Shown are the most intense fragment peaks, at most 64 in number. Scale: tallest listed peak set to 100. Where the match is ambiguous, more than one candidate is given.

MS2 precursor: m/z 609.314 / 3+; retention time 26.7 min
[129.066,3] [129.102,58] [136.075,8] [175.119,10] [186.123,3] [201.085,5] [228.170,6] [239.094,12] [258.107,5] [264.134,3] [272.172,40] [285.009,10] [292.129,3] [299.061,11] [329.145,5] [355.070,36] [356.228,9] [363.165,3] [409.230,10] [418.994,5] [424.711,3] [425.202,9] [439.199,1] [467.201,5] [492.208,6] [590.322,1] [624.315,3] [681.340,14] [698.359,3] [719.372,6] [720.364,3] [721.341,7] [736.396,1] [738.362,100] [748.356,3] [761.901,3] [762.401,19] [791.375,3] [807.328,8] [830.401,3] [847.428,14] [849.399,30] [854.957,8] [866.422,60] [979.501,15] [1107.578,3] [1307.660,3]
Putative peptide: VKQYAEQIQGGSQHPR (confidence 98%)
Elemental formula: C78H124N26O25 | Monoisotopic mass: 1824.9231 Da | Matched intensity: 67% | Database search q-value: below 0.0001 | Order taken from the database: V1-K2, S12-Q13
Fragment annotation:
mz,ion
136.075,imm. Y
175.119,y1+
201.085,int(AE)
228.170,b2+
258.107,int(EQ)
264.134,int(QY-CO)
272.172,y2+
292.129,int(QY)
329.145,int(AEQ)
356.228,b3+
363.165,int(QYA)
409.230,y3+
424.711,y8-H2O++
425.202,y8-NH3++
492.208,int(QYAE)
590.322,b5+
624.315,y5+
681.340,y6+
719.372,b6+
721.341,y7-NH3+
738.362,y7+
791.375,y14-NH3++
830.401,b7-NH3+
847.428,b7+
849.399,y8-NH3+
866.422,y8+
979.501,y9+
1107.578,y10+
1307.660,y12+

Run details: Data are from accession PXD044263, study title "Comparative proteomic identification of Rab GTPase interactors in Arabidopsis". Sample: Arabidopsis thaliana. The sample: strain: Col-0; material: roots; treatment: naphthyl acetic acid; dose: 5 µM; time: 3 days after treatment (17 days growth); medium: 0.3x Murashige and Skoog, 1% sucrose, liquid; extract: anti-GFP co-immunoprecipitation of crosslinked microsomes. Protease for the digest: trypsin. Instrument | Q Exactive.